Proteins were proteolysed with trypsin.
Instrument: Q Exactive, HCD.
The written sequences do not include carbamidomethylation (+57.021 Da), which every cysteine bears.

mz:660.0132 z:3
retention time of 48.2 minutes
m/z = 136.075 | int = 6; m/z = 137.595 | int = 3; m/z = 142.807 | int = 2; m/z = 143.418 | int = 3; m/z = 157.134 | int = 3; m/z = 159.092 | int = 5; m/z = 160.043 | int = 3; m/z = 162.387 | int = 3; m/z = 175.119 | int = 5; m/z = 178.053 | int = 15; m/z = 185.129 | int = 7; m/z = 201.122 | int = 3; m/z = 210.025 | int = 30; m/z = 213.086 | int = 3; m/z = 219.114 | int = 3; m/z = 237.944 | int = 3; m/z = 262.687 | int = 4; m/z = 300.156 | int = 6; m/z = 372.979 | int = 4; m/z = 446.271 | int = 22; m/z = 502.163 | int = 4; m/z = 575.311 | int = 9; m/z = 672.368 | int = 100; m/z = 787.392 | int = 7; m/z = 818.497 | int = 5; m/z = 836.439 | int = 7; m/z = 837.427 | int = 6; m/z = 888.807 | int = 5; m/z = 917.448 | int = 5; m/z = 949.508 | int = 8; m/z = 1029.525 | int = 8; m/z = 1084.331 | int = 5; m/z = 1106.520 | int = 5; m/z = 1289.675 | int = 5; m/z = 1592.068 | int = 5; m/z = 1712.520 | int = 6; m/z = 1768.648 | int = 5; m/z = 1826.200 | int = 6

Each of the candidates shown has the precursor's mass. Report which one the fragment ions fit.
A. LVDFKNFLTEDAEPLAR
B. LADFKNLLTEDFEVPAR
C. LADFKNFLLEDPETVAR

C. In terms of matched b and y ions, the counts are 1 for A, 5 for B and 11 for C.

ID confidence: confident
Fragment matches:
y_1 175.119
y_4 446.271
y_6 672.368
y_7 787.392
y_9 1029.525
y_11 1289.675
b_2 185.129
b_3 300.156
b_5 575.311
b_7 836.439
b_8 949.508
a_2 157.134
TV internal 201.122
DP internal 213.086